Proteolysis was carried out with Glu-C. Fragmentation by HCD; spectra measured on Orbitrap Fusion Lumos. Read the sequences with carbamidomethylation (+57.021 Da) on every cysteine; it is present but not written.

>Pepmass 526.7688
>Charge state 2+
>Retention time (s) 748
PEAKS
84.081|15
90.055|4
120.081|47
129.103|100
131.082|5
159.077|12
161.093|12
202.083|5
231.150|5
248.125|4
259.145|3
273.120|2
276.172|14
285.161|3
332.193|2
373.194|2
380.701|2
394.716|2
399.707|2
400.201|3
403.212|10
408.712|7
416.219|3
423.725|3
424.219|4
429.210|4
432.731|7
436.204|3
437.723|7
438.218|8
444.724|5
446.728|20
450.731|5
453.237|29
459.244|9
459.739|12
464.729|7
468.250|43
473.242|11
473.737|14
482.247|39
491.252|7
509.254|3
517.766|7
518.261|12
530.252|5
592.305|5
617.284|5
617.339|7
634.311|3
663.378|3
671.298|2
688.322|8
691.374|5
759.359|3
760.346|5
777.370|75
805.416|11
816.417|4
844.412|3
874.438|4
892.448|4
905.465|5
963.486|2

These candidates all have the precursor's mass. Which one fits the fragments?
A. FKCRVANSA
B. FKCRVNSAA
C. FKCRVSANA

Select B (FKCRVNSAA). A count of matched b and y ions gives 11 for A, 17 for B and 11 for C.

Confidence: firm
Peak assignments: y7 at 777.370, imm. F at 120.081, b8++ at 482.247, y8++ at 453.237, b7++ at 446.728, imm. K-NH3 at 84.081, b2 at 276.172, b8-NH3++ at 473.737, internal SA at 159.077, y2 at 161.093, precursor-NH3++ at 518.261, b8-H2O++ at 473.242, b6 at 805.416, b6++ at 403.212, b7-NH3++ at 438.218, b7-H2O++ at 437.723, precursor-H2O++ at 517.766, y6 at 617.339, b5 at 691.374, y8 at 905.465, internal SA-CO at 131.082, y7-NH3 at 760.346, y8-NH3++ at 444.724, b4 at 592.305, internal NS at 202.083, internal CRVN at 530.252, y3 at 248.125, y1 at 90.055, b7-H2O at 874.438, b7 at 892.448, b2-NH3 at 259.145, y7-H2O at 759.359, b3 at 436.204, a5 at 663.378, internal NSA at 273.120, b8 at 963.486